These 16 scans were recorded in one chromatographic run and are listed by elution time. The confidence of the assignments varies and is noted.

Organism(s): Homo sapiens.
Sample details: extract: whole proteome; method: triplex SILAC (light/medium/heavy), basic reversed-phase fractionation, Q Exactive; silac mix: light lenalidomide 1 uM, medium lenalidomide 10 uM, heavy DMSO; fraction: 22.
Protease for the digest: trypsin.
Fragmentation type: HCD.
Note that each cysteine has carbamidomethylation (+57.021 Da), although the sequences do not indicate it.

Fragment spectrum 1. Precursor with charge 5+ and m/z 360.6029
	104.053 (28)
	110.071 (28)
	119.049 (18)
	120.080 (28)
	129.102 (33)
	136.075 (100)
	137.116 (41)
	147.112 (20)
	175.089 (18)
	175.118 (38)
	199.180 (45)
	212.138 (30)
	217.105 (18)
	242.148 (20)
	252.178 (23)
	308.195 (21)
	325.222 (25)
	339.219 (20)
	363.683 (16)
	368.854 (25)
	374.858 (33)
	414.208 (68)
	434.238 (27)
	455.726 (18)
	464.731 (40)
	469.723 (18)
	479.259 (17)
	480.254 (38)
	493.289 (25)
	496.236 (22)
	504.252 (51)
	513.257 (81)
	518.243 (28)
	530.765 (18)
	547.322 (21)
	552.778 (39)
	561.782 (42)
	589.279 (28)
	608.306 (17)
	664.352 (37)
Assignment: IQKPPLPPTTERHER
Probability correct: 99%
Mass error: -3.8 ppm | Explained intensity: 43% | Bonds covered: 7 of 14
Annotated peaks: 175.118 y1, 363.683 y5 2+, 414.208 y6 2+, 464.731 y7 2+, 513.257 y8 2+, 561.782 y9 2+, 374.858 y9 3+, 242.148 b2, 339.219 b6 2+, 455.726 y7-H2O 2+, 504.252 y8-H2O 2+, 552.778 y9-H2O 2+, 547.322 b5-NH3, 308.195 internal PPL, 110.071 imm. H

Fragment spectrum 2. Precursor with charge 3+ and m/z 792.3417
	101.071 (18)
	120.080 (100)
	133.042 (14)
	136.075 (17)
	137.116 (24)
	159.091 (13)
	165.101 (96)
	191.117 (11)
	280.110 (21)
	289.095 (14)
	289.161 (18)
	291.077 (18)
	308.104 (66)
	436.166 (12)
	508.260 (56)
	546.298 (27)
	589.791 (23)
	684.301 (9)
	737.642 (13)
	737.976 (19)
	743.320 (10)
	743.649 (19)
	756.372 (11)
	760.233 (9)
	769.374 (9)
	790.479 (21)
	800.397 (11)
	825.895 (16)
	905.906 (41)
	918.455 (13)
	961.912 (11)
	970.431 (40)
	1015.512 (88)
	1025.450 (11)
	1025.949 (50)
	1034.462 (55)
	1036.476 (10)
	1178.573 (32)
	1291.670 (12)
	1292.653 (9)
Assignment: FCQECNNMLYPKEDKENR
Probability correct: 99%
Mass error: -4.5 ppm | Explained intensity: 73% | Bonds covered: 11 of 17
Annotated peaks: 289.161 y2, 546.298 y4, 918.455 y7, 1015.512 y8, 508.260 y8 2+, 1178.573 y9, 589.791 y9 2+, 1291.670 y10, 825.895 y13 2+, 905.906 y14 2+, 970.431 y15 2+, 1034.462 y16 2+, 743.320 y17 3+, 308.104 b2, 436.166 b3, 961.912 y15-NH3 2+, 1025.450 y16-H2O 2+, 1025.949 y16-NH3 2+, 280.110 a2, 289.095 internal CQ, 101.071 imm. Q, 120.080 imm. F, 133.042 imm. C(cam), 136.075 imm. Y, 743.649 y17 3+ isotope

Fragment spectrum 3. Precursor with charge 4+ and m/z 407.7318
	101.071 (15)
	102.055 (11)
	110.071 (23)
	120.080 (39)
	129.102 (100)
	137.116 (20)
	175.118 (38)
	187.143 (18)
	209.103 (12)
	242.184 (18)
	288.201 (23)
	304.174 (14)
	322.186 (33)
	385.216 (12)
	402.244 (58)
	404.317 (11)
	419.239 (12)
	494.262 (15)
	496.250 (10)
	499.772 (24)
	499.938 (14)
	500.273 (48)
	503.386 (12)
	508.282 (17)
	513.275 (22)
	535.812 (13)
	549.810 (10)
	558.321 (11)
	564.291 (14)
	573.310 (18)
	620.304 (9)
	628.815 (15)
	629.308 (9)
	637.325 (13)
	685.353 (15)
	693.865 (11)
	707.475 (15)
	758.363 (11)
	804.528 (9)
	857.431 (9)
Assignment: LKLEETREVQNLR
Probability correct: 99%
Mass error: -4.4 ppm | Explained intensity: 45% | Bonds covered: 8 of 12
Annotated peaks: 175.118 y1, 288.201 y2, 402.244 y3, 508.282 y8 2+, 637.325 y10 2+, 693.865 y11 2+, 242.184 b2, 500.273 b8 2+, 549.810 b9 2+, 385.216 y3-NH3, 513.275 y4-NH3, 499.772 y8-NH3 2+, 564.291 y9-NH3 2+, 628.815 y10-NH3 2+, 685.353 y11-NH3 2+, 101.071 imm. Q, 102.055 imm. E

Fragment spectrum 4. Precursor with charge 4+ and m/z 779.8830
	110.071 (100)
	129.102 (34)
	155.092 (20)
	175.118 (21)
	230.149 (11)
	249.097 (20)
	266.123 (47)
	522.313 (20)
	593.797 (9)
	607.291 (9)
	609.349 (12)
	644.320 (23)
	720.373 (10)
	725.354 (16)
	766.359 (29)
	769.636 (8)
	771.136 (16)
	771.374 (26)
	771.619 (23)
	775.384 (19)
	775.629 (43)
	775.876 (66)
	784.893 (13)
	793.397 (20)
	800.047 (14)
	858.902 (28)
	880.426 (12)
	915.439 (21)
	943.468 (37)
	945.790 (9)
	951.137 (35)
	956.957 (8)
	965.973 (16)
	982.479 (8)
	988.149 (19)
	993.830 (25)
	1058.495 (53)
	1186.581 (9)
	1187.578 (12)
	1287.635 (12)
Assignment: HQNVQLPREGQEDQGLTKDYGNSPLHR
Probability correct: 99%
Mass error: -5.0 ppm | Explained intensity: 80% | Bonds covered: 14 of 26
Annotated peaks: 175.118 y1, 522.313 y4, 609.349 y5, 943.468 y8, 1058.495 y9, 1186.581 y10, 593.797 y10 2+, 793.397 y14 2+, 951.137 y25 3+, 993.830 y26 3+, 266.123 b2, 607.291 b5, 720.373 b6, 1287.635 b11, 644.320 b11 2+, 766.359 b13 2+, 858.902 b15 2+, 915.439 b16 2+, 965.973 b17 2+, 725.354 b19 3+, 784.893 y14-NH3 2+, 249.097 b2-NH3, 956.957 b17-H2O 2+, 775.384 p-H2O 4+, 775.629 p-NH3 4+, 230.149 internal TK, 110.071 imm. H, 775.876 p-NH3 4+ isotope, 1187.578 y10 isotope

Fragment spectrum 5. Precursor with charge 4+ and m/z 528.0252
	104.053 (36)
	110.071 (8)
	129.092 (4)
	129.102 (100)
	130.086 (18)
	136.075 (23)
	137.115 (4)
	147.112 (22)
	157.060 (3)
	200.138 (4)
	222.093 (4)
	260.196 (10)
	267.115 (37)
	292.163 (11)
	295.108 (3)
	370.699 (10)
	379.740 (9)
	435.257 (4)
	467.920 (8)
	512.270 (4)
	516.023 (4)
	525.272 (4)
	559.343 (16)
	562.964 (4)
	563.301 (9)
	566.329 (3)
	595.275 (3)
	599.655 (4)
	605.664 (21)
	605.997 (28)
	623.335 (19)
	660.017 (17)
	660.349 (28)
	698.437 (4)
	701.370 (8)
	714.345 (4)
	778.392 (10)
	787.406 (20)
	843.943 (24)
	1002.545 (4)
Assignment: MYKLGDGVDKDEAKAEVLK
Probability correct: 99%
Mass error: -5.0 ppm | Explained intensity: 88% | Bonds covered: 11 of 18
Annotated peaks: 147.112 y1, 260.196 y2, 559.343 y5, 379.740 y7 2+, 1002.545 y9, 623.335 y11 2+, 701.370 y13 2+, 467.920 y13 3+, 787.406 y15 2+, 525.272 y15 3+, 843.943 y16 2+, 562.964 y16 3+, 605.664 y17 3+, 660.017 y18 3+, 295.108 b2, 129.102 y1-H2O, 130.086 y1-NH3, 435.257 y8-H2O 2+, 778.392 y15-H2O 2+, 267.115 a2, 200.138 internal AK, 292.163 internal YK, 104.053 imm. M, 136.075 imm. Y, 605.997 y17 3+ isotope, 660.349 y18 3+ isotope

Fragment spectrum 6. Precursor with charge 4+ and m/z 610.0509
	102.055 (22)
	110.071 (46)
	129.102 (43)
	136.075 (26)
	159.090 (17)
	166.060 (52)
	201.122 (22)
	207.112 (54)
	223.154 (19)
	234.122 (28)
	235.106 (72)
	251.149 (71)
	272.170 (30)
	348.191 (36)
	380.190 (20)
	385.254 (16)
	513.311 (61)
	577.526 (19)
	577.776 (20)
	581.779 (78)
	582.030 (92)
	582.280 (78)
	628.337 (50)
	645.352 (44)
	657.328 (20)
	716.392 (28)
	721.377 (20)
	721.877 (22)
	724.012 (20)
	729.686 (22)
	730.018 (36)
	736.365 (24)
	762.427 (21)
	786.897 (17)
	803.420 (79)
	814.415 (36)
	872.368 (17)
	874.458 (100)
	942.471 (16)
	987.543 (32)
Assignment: IHEVQEEMKNKEQWDQLPR
Probability correct: 99%
Mass error: -4.5 ppm | Explained intensity: 52% | Bonds covered: 12 of 18
Annotated peaks: 272.170 y2, 385.254 y3, 513.311 y4, 628.337 y5, 814.415 y6, 942.471 y7, 657.328 y10 2+, 721.377 y11 2+, 786.897 y12 2+, 729.686 y17 3+, 581.779 y18 4+, 251.149 b2, 380.190 b3, 223.154 a2, 102.055 imm. E, 110.071 imm. H, 159.090 imm. W, 582.030 y18 4+ isotope, 582.280 y18 4+ 2nd isotope, 721.877 y11 2+ isotope, 730.018 y17 3+ isotope

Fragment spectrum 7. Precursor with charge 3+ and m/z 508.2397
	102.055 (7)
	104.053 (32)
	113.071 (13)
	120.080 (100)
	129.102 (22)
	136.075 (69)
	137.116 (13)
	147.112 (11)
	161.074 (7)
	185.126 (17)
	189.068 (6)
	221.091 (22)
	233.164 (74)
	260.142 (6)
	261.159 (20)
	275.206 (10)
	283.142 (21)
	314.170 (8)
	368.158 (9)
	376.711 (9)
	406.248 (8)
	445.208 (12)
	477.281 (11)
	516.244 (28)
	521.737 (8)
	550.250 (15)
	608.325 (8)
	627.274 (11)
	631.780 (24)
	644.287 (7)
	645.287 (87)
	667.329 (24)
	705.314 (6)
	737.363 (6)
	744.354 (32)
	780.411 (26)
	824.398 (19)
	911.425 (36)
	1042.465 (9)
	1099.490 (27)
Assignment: LFYGMSSEMAMKK
Probability correct: 99%
Mass error: -3.7 ppm | Explained intensity: 65% | Bonds covered: 12 of 12
Annotated peaks: 147.112 y1, 275.206 y2, 406.248 y3, 477.281 y4, 608.325 y5, 737.363 y6, 824.398 y7, 911.425 y8, 1042.465 y9, 521.737 y9 2+, 1099.490 y10, 550.250 y10 2+, 631.780 y11 2+, 705.314 y12 2+, 261.159 b2, 129.102 y1-H2O, 233.164 a2, 161.074 internal GM-CO, 189.068 internal GM, 221.091 internal YG, 260.142 internal MK, 368.158 internal FYG, 102.055 imm. E, 104.053 imm. M, 120.080 imm. F, 136.075 imm. Y

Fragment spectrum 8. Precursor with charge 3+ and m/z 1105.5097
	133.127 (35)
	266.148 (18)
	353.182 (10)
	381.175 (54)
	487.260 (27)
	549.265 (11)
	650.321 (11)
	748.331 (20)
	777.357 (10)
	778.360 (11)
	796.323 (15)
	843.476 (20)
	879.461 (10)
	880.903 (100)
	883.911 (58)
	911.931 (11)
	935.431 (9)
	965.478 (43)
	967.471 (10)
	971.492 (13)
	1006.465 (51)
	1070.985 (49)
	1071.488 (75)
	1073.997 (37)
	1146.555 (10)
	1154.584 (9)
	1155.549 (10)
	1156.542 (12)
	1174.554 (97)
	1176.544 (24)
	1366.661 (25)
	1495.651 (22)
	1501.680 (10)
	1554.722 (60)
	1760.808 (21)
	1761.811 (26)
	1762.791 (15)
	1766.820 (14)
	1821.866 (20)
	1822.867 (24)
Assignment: GPGAHASGAAGTAPAPPGEPPAPGTCDPAFYPSQR
Probability correct: 90%
Mass error: -4.2 ppm | Explained intensity: 66% | Bonds covered: 9 of 34
Annotated peaks: 487.260 y4, 650.321 y5, 965.478 y8, 1495.651 y13, 748.331 y13 2+, 1760.808 y16, 880.903 y16 2+, 1070.985 y20 2+, 777.357 b10, 935.431 b12, 1006.465 b13, 1174.554 b15, 1554.722 b19, 1156.542 b15-H2O, 1146.555 a15, 266.148 internal PAP, 381.175 internal PPGE, 549.265 internal PAPPGE, 1071.488 y20 2+ isotope, 1761.811 y16 isotope

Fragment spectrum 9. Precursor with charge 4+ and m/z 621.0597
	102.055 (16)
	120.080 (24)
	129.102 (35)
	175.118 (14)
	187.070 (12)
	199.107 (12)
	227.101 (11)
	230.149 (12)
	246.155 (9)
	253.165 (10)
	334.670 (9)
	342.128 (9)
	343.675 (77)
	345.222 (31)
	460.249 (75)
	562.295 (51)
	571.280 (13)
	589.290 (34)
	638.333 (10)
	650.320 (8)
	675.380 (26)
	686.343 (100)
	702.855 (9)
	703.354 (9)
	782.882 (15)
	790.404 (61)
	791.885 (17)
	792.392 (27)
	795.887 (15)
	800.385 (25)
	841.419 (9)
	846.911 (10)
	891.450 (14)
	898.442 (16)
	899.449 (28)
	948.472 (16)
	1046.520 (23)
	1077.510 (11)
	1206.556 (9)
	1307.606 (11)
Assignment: LRYEIDTGEETKFVNPEDVAR
Probability correct: 99%
Mass error: -3.5 ppm | Explained intensity: 94% | Bonds covered: 17 of 20
Annotated peaks: 175.118 y1, 246.155 y2, 345.222 y3, 460.249 y4, 589.290 y5, 686.343 y6, 343.675 y6 2+, 800.385 y7, 899.449 y8, 1046.520 y9, 638.333 y11 2+, 702.855 y12 2+, 795.887 y14 2+, 562.295 b4, 675.380 b5, 790.404 b6, 891.450 b7, 948.472 b8, 1077.510 b9, 1206.556 b10, 1307.606 b11, 791.885 b13 2+, 841.419 b14 2+, 898.442 b15 2+, 571.280 y5-H2O, 334.670 y6-H2O 2+, 253.165 b2-NH3, 782.882 b13-H2O 2+, 187.070 internal GE, 199.107 internal PE-CO, 227.101 internal PE, 230.149 internal TK, 342.128 internal PED, 102.055 imm. E, 120.080 imm. F, 703.354 y12 2+ isotope, 792.392 b13 2+ isotope

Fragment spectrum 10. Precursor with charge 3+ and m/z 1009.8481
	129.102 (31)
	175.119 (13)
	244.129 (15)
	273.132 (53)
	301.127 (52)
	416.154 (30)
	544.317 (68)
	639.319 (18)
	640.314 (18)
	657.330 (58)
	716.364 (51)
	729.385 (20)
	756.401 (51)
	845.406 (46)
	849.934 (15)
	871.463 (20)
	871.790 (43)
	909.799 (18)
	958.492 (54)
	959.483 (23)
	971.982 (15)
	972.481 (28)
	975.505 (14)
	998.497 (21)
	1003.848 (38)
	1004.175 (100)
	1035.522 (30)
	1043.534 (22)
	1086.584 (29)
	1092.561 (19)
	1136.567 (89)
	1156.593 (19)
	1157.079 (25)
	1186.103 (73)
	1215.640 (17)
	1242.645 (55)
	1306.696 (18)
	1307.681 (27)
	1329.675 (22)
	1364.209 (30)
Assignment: NWDKLVGEIKEEEKNEKLEGDAALNR
Probability correct: 99%
Mass error: -2.8 ppm | Explained intensity: 83% | Bonds covered: 14 of 25
Annotated peaks: 175.119 y1, 544.317 y5, 716.364 y7, 845.406 y8, 958.492 y9, 1086.584 y10, 1329.675 y12, 729.385 y13 2+, 1043.534 y18 2+, 1136.567 y20 2+, 1186.103 y21 2+, 1242.645 y22 2+, 1306.696 y23 2+, 871.463 y23 3+, 1364.209 y24 2+, 909.799 y24 3+, 301.127 b2, 416.154 b3, 657.330 b5, 756.401 b6, 849.934 b14 2+, 1035.522 b17 2+, 1156.593 b19 2+, 639.319 b5-H2O, 273.132 a2, 1003.848 p-H2O 3+, 1004.175 p-NH3 3+, 244.129 internal DK, 871.790 y23 3+ isotope

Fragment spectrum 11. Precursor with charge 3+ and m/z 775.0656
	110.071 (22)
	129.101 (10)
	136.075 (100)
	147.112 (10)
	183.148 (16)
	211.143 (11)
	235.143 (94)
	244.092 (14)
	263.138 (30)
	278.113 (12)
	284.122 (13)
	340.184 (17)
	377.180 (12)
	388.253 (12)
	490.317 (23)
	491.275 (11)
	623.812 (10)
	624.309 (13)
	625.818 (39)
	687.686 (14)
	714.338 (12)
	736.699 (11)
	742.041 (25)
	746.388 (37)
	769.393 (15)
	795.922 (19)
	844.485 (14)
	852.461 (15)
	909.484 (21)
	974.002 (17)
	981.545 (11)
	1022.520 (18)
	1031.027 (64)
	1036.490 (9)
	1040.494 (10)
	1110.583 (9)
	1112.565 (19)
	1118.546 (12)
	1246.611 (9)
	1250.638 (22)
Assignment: VYNENLVHMIEHAQKELQK
Probability correct: 99%
Mass error: -1.8 ppm | Explained intensity: 73% | Bonds covered: 12 of 18
Annotated peaks: 147.112 y1, 388.253 y3, 844.485 y7, 981.545 y8, 491.275 y8 2+, 1110.583 y9, 746.388 y12 2+, 795.922 y13 2+, 852.461 y14 2+, 909.484 y15 2+, 974.002 y16 2+, 1031.027 y17 2+, 687.686 y17 3+, 1112.565 y18 2+, 742.041 y18 3+, 263.138 b2, 377.180 b3, 129.101 y1-H2O, 1022.520 y17-NH3 2+, 235.143 a2, 769.393 p-NH3 3+, 244.092 internal NE, 278.113 internal YN, 110.071 imm. H, 136.075 imm. Y

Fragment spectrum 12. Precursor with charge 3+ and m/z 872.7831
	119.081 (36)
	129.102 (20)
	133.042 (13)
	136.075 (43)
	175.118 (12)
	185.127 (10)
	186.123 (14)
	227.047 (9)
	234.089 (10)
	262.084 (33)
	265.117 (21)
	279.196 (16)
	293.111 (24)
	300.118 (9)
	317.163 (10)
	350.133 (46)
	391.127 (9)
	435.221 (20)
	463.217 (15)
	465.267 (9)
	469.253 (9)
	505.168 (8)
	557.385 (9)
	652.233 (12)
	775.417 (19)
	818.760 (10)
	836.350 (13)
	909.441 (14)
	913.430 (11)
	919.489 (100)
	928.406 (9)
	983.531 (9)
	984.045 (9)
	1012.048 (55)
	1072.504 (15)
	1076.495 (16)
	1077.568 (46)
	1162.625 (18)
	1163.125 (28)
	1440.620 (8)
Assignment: YEGLMGKPSILTYQYAEDLIRR
Probability correct: 90%
Mass error: -5.5 ppm | Explained intensity: 63% | Bonds covered: 8 of 21
Annotated peaks: 175.118 y1, 557.385 y4, 279.196 y4 2+, 919.489 y15 2+, 983.531 y16 2+, 1012.048 y17 2+, 1077.568 y18 2+, 1162.625 y20 2+, 775.417 y20 3+, 293.111 b2, 350.133 b3, 463.217 b4, 265.117 a2, 435.221 a4, 186.123 internal GK, 317.163 internal MGK, 136.075 imm. Y, 1163.125 y20 2+ isotope

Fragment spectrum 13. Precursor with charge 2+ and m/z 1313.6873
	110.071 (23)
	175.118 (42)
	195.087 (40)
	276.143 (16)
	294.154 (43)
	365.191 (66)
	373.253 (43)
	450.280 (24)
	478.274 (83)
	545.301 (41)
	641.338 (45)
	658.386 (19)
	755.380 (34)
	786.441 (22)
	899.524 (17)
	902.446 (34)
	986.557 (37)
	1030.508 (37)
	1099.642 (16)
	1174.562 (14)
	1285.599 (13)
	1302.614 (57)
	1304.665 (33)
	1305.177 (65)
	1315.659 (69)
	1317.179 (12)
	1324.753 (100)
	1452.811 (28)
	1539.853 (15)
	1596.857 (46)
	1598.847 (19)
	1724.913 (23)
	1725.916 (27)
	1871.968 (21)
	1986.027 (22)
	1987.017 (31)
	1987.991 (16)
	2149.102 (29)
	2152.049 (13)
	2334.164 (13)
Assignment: HGVAIYNFQGSGAPQLSLQIGDVVR
Probability correct: 99%
Mass error: -2.4 ppm | Explained intensity: 85% | Bonds covered: 19 of 24
Annotated peaks: 175.118 y1, 373.253 y3, 545.301 y5, 658.386 y6, 786.441 y7, 899.524 y8, 986.557 y9, 1099.642 y10, 1324.753 y12, 1452.811 y14, 1539.853 y15, 1596.857 y16, 1724.913 y17, 1986.027 y19, 2149.102 y20, 195.087 b2, 294.154 b3, 365.191 b4, 478.274 b5, 641.338 b6, 755.380 b7, 902.446 b8, 1030.508 b9, 1174.562 b11, 1302.614 b13, 276.143 b3-H2O, 1285.599 b13-NH3, 450.280 a5, 1305.177 p-NH3 2+, 110.071 imm. H, 1725.916 y17 isotope, 1987.017 y19 isotope

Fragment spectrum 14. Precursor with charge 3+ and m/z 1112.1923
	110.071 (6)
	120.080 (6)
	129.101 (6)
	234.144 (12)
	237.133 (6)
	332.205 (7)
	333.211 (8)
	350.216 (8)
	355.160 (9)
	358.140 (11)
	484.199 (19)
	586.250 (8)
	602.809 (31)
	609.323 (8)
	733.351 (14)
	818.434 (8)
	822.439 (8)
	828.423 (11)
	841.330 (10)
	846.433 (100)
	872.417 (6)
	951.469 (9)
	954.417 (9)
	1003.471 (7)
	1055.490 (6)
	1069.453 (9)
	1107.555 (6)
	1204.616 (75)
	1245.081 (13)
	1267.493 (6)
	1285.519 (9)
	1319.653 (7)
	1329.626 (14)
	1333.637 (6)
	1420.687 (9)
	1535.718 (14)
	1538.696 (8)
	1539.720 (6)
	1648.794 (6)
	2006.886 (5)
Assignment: KSGDMTLIPEQEPMEIDSEPGVENVFEVSK
Probability correct: 90%
Mass error: -2.4 ppm | Explained intensity: 82% | Bonds covered: 14 of 29
Annotated peaks: 234.144 y2, 333.211 y3, 609.323 y5, 822.439 y7, 951.469 y8, 1107.555 y10, 1204.616 y11, 602.809 y11 2+, 1333.637 y12, 1420.687 y13, 1535.718 y14, 1648.794 y15, 1003.471 y18 2+, 1245.081 y22 2+, 733.351 b7, 846.433 b8, 1329.626 b12, 129.101 y1-H2O, 828.423 b8-H2O, 1055.490 b10-NH3, 1539.720 b14-H2O, 818.434 a8, 355.160 internal PEQ, 358.140 internal EPM, 484.199 internal PEQE, 586.250 internal PMEID, 120.080 imm. F

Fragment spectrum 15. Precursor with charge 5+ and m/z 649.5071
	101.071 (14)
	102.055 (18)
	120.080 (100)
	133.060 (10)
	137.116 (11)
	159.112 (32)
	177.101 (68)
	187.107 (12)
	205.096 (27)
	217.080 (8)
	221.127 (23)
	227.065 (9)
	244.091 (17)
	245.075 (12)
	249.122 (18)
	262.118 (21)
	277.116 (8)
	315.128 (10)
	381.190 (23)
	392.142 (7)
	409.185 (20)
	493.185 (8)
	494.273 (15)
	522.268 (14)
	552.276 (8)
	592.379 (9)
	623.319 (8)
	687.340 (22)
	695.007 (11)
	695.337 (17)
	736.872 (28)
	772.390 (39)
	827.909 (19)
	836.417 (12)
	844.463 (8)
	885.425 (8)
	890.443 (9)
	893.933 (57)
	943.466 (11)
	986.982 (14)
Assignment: GFGFITFEDEQSVDQAVNM[Oxidation]HFHDIMGKK
Probability correct: 55%
Other possibilities: GFGFITFEDEQSVDQAVNMHFHDIM[Oxidation]GKK (35%)
Same sequence; the site is what is uncertain.
Annotated peaks, assuming the first: 687.340 y11 2+, 736.872 y12 2+, 772.390 y13 2+, 836.417 y14 2+, 893.933 y15 2+, 943.466 y16 2+, 986.982 y17 2+, 205.096 b2, 262.118 b3, 409.185 b4, 522.268 b5, 623.319 b6, 827.909 y14-NH3 2+, 885.425 y15-NH3 2+, 177.101 a2, 101.071 imm. Q, 102.055 imm. E, 120.080 imm. F

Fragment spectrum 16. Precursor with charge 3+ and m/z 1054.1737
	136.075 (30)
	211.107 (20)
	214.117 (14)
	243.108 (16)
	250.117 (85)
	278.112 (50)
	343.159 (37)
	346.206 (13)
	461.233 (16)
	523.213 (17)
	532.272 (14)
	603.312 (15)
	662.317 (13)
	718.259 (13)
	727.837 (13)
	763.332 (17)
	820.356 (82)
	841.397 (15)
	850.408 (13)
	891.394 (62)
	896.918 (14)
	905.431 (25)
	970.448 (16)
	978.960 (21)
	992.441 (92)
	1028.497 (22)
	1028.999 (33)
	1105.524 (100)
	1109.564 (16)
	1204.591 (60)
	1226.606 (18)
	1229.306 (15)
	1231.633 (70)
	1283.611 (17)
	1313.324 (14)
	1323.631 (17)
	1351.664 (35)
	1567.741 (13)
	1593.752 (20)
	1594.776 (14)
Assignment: [Acetyl]-SVNMDELKHQVMINQFVLTAGCAADQAK
Probability correct: 99%
Mass error: -5.0 ppm | Explained intensity: 70% | Bonds covered: 17 of 27
Annotated peaks: 346.206 y3, 461.233 y4, 532.272 y5, 603.312 y6, 763.332 y7, 820.356 y8, 891.394 y9, 992.441 y10, 1105.524 y11, 1204.591 y12, 1351.664 y13, 1593.752 y15, 343.159 b3, 718.259 b6, 1323.631 b11, 662.317 b11 2+, 727.837 b12 2+, 1567.741 b13, 841.397 b14 2+, 905.431 b15 2+, 978.960 b16 2+, 1028.497 b17 2+, 211.107 b2-H2O, 896.918 b15-NH3 2+, 970.448 b16-NH3 2+, 214.117 internal VN, 243.108 internal NQ, 1028.999 b17 2+ isotope